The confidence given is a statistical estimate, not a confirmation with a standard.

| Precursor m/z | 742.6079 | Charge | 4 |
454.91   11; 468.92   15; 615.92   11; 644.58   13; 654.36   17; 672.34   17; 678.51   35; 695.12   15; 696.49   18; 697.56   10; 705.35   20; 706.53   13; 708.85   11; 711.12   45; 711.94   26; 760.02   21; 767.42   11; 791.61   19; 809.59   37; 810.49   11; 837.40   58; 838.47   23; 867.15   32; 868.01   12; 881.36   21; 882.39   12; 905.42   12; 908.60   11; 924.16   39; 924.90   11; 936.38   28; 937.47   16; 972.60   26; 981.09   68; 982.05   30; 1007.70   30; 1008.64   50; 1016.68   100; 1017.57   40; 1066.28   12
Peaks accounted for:
ion	m/z
b9 2+	468.92
y10 2+	615.92
y18 3+	711.12
y12 2+	760.02
y13 2+	809.59
b8	837.40
b8 M+1	838.47
y14 2+	867.15
y7	881.36
y7 M+1	882.39
y15 2+	924.16
b9	936.38
b9 M+1	937.47
y16 2+	981.09
b10 or y17-H2O 2+	1007.70
y17 2+	1016.68
y18 2+	1066.28
Peptide: VHVGSEDLVANNDVC[+57.0215]QHVIVVEEYDK 90%
Mods: carbamidomethylation on C15
Mass error: -1.9 ppm
Explained intensity: 56%
Bonds covered: 9 of 25
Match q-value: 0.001
From protein: Probable eukaryotic initiation factor 4A (TCDM_08197, V5AST3)
Species: Trypanosoma cruzi

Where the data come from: Taxon: Trypanosoma cruzi Dm28c. Sample details: strain: Dm28c; treatment: pull-down bait TcSub2. The enzyme used for digestion was trypsin. Instrument of acquisition: LTQ Orbitrap XL ETD. The fragment scans are low resolution (about ±0.5 m/z).